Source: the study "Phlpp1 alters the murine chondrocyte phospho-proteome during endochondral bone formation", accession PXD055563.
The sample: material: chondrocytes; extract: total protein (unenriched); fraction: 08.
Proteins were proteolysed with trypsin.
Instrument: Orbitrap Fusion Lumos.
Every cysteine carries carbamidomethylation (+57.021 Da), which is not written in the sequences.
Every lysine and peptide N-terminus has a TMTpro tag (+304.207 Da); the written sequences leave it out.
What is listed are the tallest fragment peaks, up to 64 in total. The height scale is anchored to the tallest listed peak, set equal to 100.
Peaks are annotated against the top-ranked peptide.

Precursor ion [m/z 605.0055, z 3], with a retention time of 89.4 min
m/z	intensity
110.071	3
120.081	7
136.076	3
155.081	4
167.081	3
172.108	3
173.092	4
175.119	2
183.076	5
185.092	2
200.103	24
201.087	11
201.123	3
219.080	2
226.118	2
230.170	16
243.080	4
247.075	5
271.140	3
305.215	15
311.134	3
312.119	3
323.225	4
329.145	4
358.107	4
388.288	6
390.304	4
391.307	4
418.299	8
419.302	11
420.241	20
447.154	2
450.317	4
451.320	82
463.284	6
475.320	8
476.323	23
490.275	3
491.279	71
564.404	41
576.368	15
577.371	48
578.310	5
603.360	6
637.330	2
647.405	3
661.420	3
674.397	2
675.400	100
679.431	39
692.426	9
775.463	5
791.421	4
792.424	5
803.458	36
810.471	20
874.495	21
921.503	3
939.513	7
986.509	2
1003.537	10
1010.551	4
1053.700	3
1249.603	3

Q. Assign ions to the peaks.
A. 451.320 is y1 +K; 564.404 is y2 +L; 679.431 is y3 +D; 810.471 is y4 +M; 939.513 is y5 +E; 1010.551 is y6 +A; 420.241 is b1 +D; 491.279 is b2 +A; 675.400 is b4 +IA; 803.458 is b5 +Q; 874.495 is b6 +A; 1003.537 is b7 +E; 1249.603 is b9 +MD; 661.420 is y3-18; 921.503 is y5-18; 986.509 is b7-17; 463.284 is a2; 576.368 is a3; 647.405 is a4; 775.463 is a5; 172.108 is internal AQ-28; 173.092 is internal AE-28; 183.076 is internal AE-18; 200.103 is internal AQ; 201.087 is internal AE; 219.080 is internal MD-28; 247.075 is internal MD; 271.140 is internal AQA; 311.134 is internal QAE-18; 329.145 is internal QAE; 447.154 is internal AEMD; 305.215 is whole tag

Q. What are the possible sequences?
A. DAIAQAEMDLK
Confidence: very high, 99%

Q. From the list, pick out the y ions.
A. y1, y2, y3, y4, y5 and y6.

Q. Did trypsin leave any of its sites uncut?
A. None present.